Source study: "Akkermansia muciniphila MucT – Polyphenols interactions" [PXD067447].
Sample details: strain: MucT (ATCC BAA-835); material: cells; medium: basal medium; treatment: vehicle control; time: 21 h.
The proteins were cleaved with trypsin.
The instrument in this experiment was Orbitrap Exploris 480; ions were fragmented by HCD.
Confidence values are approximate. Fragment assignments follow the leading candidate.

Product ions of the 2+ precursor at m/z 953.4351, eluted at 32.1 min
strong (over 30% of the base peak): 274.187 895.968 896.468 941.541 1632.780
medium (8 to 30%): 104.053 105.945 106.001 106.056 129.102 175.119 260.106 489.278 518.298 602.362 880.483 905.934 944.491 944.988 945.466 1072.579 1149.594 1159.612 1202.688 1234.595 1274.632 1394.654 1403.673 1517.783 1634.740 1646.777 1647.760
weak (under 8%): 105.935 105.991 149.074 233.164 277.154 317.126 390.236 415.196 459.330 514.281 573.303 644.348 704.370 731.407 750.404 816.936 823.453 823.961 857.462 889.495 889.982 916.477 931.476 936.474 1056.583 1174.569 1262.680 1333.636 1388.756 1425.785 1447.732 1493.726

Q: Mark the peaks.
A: 941.541 y9; 1403.673 y13; 175.119 y1; 489.278 y5; 602.362 y6; 1646.777 y16; 260.106 b2; 104.053 immonium M; 1072.579 y10; 1274.632 y12; 1159.612 y11; 731.407 y7; 317.126 b3

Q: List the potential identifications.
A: MQGGEEDSMPLELGGISR (99%)
Apparently also in the isolation window: FLKEWPFDRLDALKK (2+), giving 459.330 y4; 518.298 b4; 1202.688 y10; 1447.732 b11